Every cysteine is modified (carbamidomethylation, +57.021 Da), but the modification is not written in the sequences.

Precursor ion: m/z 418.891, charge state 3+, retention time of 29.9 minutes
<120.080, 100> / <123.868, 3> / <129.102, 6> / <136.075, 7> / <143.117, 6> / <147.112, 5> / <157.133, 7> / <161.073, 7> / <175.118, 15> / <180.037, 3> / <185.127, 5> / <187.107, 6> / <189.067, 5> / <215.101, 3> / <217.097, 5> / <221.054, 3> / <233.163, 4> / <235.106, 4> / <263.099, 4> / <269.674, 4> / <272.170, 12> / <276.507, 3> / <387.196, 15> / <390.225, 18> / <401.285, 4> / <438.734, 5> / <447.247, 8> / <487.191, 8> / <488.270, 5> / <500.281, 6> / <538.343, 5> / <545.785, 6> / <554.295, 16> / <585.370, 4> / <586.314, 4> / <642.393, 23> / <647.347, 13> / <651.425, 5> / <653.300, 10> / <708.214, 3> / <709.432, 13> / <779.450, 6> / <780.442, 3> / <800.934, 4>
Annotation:
imm. F: 120.08
y6: 642.39
y7++: 390.23
y10++: 554.30
y1: 175.12
y2: 272.17
y8++: 447.25
y10-NH3++: 545.79
y7: 779.45
DV-CO internal: 187.11
y8-NH3++: 438.73
y9-NH3++: 488.27
b2: 263.10
y5: 585.37
a2: 235.11
DV internal: 215.10
First choice: FDVNHGSLIPR
Reliability: firm
Modified residues: none | Formula: C56H87N17O16 | Matched intensity: 59% | Backbone bonds with an ion: 8 of 10 | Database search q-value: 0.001

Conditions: The protease here was trypsin. MS/MS on Orbitrap Exploris 480, fragmentation by HCD.